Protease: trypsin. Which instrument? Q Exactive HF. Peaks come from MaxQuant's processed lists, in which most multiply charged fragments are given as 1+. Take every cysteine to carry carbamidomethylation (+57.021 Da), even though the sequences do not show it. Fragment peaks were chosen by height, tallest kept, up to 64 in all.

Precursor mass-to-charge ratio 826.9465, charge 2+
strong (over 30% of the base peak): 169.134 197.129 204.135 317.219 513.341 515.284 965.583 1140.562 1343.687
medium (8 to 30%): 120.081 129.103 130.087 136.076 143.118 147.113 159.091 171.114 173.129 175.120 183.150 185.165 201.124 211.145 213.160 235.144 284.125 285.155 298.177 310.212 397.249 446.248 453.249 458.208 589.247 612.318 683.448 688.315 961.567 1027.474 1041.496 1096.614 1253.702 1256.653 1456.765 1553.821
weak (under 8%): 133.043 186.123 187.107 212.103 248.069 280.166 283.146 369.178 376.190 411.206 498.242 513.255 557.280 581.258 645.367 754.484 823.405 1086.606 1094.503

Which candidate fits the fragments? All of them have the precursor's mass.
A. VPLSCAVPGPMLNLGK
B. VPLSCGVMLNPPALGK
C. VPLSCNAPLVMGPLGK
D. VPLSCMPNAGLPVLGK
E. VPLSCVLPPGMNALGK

Best fit: D

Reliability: 99%
Peak assignments: 129.103 (y1-H2O) | 130.087 (y1-NH3) | 133.043 (imm. C(cam)) | 143.118 (int. GL-CO) | 147.113 (y1) | 169.134 (a2) | 171.114 (int. GL) | 173.129 (int. LS-CO) | 183.150 (int. PL-CO) | 185.165 (int. VL-CO) | 186.123 (y2-H2O) | 187.107 (y2-NH3) | 197.129 (b2) | 201.124 (int. LS) | 204.135 (y2) | 211.145 (int. PL) | 212.103 (int. PN) | 213.160 (int. VL) | 248.069 (int. SC) | 280.166 (int. PLS-H2O) | 298.177 (int. PLS) | 310.212 (b3) | 317.219 (y3) | 397.249 (b4) | 453.249 (int. PNAGL) | 458.208 (int. PLSC) | 513.341 (y5) | 557.280 (b5) | 589.247 (int. PLSCM) | 683.448 (y7) | 688.315 (b6) | 754.484 (y8) | 965.583 (y10) | 1027.474 (b10) | 1096.614 (y11) | 1140.562 (b11) | 1256.653 (y12) | 1343.687 (y13) | 1456.765 (y14) | 1553.821 (y15)